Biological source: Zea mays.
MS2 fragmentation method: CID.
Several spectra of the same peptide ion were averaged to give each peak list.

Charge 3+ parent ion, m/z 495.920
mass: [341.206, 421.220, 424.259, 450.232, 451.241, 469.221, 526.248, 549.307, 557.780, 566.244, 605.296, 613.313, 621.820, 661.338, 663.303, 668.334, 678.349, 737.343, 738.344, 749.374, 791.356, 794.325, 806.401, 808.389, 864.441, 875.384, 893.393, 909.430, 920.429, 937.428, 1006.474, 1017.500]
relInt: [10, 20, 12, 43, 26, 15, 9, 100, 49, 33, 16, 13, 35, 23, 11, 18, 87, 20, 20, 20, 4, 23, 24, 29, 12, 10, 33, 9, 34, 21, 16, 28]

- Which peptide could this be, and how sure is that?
  DQKPPGGGAEVFQR
Match confidence: 99%
Runners-up: none in contention

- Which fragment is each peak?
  {"y3": 450.232, "y4": 549.307, "y5": 678.349, "y6": 749.374, "y7": 806.401, "y9": 920.429, "y10": 1017.500, "y11++": 557.780, "y12++": 621.820, "b8": 737.343, "b9": 808.389, "b10": 937.428, "b10++": 469.221, "y5-NH3": 661.338, "y12-NH3++": 613.313, "b4-H2O": 451.241, "b6-H2O": 605.296, "b7-NH3": 663.303, "b9-NH3": 791.356, "a10": 909.430}

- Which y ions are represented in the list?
  y3, y4, y5, y6, y7, y9, y10, y11 and y12.

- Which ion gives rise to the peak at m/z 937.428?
  For m/z 937.428, the assignment is b10: the first 10 residues (DQKPPGGGAE), charge 1+.